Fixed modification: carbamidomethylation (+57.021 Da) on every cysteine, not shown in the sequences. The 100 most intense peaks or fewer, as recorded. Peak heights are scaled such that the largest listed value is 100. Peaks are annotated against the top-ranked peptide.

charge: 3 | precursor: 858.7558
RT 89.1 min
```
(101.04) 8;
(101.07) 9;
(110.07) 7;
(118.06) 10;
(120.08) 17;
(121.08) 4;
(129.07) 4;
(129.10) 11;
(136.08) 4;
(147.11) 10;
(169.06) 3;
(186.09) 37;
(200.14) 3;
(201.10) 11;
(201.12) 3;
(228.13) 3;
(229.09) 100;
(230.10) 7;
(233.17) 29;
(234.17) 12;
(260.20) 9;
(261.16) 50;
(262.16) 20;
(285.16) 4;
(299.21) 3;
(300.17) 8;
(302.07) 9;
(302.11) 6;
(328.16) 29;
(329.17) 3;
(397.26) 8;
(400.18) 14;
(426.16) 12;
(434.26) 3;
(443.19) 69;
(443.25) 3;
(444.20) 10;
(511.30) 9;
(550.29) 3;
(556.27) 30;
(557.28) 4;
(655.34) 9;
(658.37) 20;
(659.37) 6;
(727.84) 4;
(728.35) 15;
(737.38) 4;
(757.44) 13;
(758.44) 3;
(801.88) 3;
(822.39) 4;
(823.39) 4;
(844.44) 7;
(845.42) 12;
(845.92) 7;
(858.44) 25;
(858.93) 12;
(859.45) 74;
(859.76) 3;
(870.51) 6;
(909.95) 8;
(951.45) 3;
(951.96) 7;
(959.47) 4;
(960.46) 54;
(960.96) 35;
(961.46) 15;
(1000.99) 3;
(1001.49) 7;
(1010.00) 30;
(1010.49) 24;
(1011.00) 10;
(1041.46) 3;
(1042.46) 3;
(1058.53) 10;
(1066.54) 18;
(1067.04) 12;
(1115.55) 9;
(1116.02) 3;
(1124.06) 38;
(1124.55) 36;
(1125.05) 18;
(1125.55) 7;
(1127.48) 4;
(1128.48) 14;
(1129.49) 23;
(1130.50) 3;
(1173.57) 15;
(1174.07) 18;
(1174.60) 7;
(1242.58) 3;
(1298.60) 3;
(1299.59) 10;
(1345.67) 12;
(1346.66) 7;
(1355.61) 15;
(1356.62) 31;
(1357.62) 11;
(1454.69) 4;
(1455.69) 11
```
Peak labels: {"229.09": "b2", "443.19": "b4", "960.46": "y16^2", "1124.06": "y19^2", "1124.55": "y19^2+i", "960.96": "y16^2+i", "1010.00": "y17^2", "556.27": "b5", "328.16": "b3", "1010.49": "y17^2+i", "658.37": "y5", "1125.05": "y19^2+2i", "1066.54": "y18^2", "1174.07": "y20^2+i", "120.08": "F immonium", "1173.57": "y20^2", "961.46": "y16^2+2i", "757.44": "y6", "845.42": "y14^2", "1067.04": "y18^2+i", "426.16": "b4-NH3", "1345.67": "y11", "129.10": "y1-H2O", "201.10": "a2", "444.20": "b4+i", "1011.00": "y17^2+2i", "147.11": "y1", "511.30": "y4", "655.34": "b6", "101.07": "Q immonium", "1115.55": "y19-NH3^2", "260.20": "y2", "909.95": "y15^2", "101.04": "b1", "397.26": "y3", "300.17": "a3", "951.96": "y16-NH3^2", "1346.66": "y11+i", "230.10": "b2+i", "845.92": "y14^2+i", "1001.49": "y17-NH3^2", "1125.55": "y19^2+3i", "110.07": "H immonium", "659.37": "y5+i", "870.51": "y7", "557.28": "b5+i", "737.38": "y12^2", "121.08": "F immonium+i", "951.45": "y16-H2O^2", "758.44": "y6+i", "228.13": "int QV", "201.12": "int VT", "443.25": "int LVTE", "200.14": "int QV-CO", "1000.99": "y17-H2O^2"}
Sequences that fit:
1) (+43.01)-GQVDLVTETDKGCEELVFNHLK	0.75
2) anything else	0.25
Precursor neutral mass: 2573.246 Da

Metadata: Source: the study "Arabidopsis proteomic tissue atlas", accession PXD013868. Source species: Arabidopsis thaliana. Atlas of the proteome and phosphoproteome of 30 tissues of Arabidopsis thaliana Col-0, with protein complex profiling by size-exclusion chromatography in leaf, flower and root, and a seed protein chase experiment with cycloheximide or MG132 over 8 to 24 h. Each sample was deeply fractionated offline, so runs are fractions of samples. The digest was prepared with trypsin. Acquisition details: instrument Q Exactive HF, fragmentation HCD.